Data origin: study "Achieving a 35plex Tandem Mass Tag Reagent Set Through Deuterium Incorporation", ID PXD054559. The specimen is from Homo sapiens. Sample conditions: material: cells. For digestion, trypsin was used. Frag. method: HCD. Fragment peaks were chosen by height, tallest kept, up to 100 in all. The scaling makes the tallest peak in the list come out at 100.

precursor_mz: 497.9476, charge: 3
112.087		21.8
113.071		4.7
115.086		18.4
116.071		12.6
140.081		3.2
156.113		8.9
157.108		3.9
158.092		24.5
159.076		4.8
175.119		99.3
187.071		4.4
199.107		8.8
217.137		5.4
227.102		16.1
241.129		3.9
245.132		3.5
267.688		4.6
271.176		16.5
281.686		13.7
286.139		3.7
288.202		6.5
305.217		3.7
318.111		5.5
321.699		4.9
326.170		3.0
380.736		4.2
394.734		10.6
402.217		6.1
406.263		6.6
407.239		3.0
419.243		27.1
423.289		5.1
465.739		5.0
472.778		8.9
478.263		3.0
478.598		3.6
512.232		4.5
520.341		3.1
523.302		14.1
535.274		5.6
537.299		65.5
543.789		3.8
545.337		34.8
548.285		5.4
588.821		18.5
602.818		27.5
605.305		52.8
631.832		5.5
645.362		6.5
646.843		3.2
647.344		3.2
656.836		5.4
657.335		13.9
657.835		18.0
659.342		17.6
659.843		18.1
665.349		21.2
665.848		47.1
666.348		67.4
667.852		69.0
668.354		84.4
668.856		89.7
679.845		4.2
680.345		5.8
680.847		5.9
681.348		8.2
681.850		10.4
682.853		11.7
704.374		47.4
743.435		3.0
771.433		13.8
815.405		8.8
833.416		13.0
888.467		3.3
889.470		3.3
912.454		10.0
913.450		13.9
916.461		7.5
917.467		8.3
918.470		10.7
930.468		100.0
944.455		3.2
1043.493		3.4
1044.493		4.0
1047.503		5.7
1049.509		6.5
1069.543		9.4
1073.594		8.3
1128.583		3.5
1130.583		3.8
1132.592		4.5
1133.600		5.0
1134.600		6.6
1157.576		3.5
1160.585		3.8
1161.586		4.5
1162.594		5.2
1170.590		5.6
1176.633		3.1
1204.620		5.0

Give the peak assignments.
y1 at 175.119 | y2 at 288.202 | y3 at 419.243 | y4 at 548.285 | y5 at 605.305 | y6 at 704.374 | y7 at 833.416 | y8 at 930.468 | y8(2+) at 465.739 | y9(2+) at 543.789 | b1 at 406.263 | b2(2+) at 281.686 | b4(2+) at 394.734 | b6(2+) at 472.778 | b7 at 1073.594 | b7(2+) at 537.299 | b8 at 1204.620 | b8(2+) at 602.818 | y1-18 at 157.108 | y1-17 at 158.092 | y2-17 at 271.176 | y3-17 at 402.217 | y7-18 at 815.405 | y8-18 at 912.454 | y8-17 at 913.450 | y9-17 at 1069.543 | y9-17(2+) at 535.274 | b2-17 at 545.337 | b3-17(2+) at 321.699 | b4-17 at 771.433 | a8 at 1176.633 | int. GE-28 at 159.076 | int. GE at 187.071 | int. PE-28 at 199.107 | int. ML-28 at 217.137 | int. PE at 227.102 | int. ML at 245.132 | int. EVG at 286.139 | int. GEM at 318.111 | int. PEV at 326.170 | int. PEVGE at 512.232 | imm. R-17 at 112.087 | tag ion at 305.217

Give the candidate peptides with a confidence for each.
(tmtpro)-TRPEVGEMLR, 0.99